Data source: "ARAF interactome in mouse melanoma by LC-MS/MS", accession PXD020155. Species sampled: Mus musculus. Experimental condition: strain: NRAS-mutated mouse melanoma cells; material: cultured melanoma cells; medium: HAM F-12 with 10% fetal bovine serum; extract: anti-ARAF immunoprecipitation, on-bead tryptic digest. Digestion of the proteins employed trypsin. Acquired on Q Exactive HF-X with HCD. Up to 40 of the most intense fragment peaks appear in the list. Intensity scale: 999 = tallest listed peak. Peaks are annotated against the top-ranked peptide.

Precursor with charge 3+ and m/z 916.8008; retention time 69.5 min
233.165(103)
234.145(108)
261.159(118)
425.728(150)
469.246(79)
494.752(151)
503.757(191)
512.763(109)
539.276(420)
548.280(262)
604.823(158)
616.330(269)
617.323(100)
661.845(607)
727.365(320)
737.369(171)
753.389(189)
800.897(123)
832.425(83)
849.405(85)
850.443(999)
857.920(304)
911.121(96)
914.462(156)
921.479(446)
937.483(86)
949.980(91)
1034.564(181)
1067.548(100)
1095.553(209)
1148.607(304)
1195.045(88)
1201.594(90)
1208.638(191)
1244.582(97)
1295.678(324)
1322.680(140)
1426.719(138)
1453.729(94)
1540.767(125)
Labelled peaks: y2 234.145, y6 616.330, y7 753.389, y9 921.479, y10 1034.564, y11 1148.607, y12 1295.678, y13 1426.719, y14 1540.767, b6 737.369, b7(2+) 425.728, b8 937.483, b8(2+) 469.246, b9(2+) 512.763, b10 1095.553, b10(2+) 548.280, b11 1208.638, b11(2+) 604.823, b12 1322.680, b12(2+) 661.845, b13 1453.729, b13(2+) 727.365, b14(2+) 800.897, b15(2+) 857.920, b16(2+) 914.462, b17(2+) 949.980, b22(2+) 1201.594, y8-H2O 832.425, b9-H2O(2+) 503.757, b10-H2O(2+) 539.276, b15-NH3(2+) 849.405, parent-NH3(3+) 911.121
Match: NRHSLEISSALNMFNIAPHGPDISK (0.99)
Modifications: none
Calculated monoisotopic mass: 2747.3813 Da
Error: -0.3 ppm
Matched intensity: 78%
Backbone bonds with an ion: 16 of 24
Source protein: E3 ubiquitin-protein ligase MYCBP2 (Mycbp2, Q7TPH6)
Organism: Mus musculus
Residues whose order the peaks leave open: N1-E6, G20-D22, S24-K25